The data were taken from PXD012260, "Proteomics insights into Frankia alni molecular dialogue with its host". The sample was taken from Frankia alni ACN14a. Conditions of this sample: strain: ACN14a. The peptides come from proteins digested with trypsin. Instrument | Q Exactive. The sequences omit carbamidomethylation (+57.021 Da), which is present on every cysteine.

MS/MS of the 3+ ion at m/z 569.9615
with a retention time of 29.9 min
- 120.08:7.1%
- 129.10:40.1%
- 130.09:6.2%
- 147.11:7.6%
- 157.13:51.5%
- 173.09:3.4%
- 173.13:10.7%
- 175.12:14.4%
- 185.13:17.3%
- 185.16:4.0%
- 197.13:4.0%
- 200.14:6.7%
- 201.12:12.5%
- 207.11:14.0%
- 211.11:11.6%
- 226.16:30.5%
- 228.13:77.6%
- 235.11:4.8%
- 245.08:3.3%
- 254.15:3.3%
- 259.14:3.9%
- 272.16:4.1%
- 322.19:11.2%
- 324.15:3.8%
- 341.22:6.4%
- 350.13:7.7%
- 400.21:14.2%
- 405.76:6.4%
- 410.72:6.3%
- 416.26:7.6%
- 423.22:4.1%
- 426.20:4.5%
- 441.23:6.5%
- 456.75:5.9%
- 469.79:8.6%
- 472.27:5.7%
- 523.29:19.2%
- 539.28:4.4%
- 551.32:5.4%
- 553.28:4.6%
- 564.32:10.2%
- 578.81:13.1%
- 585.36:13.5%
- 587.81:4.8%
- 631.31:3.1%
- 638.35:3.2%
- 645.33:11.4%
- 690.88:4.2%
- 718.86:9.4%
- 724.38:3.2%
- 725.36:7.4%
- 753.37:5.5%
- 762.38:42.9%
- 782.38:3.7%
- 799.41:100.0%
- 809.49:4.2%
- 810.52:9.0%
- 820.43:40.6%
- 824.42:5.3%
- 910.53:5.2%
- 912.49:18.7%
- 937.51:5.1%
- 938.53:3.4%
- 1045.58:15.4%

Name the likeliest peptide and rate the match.
ALSFDEPKPSGKEFR
Assignment confidence: 99%
Alternative assignments: none close

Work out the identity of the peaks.
immonium F = 120.08 | a2 = 157.13 | y1 = 175.12 | b2 = 185.13 | b3-H2O = 254.15 | b3 = 272.16 | y2 = 322.19 | SFD internal = 350.13 | y7 2+ = 410.72 | y9 2+ = 523.29 | y10-H2O 2+ = 578.81 | y10 2+ = 587.81 | y11 2+ = 645.33 | y12 2+ = 718.86 | y13-H2O 2+ = 753.37 | y13 2+ = 762.38 | y7 = 820.43 | y9 = 1045.58
Probably mixed in: TVIVATGSAYR (2+, m/z 569.32): b2 = 201.12 | y5 = 553.28 | b6 = 585.36 | y7 = 725.36 | y8 = 824.42 | y9 = 937.51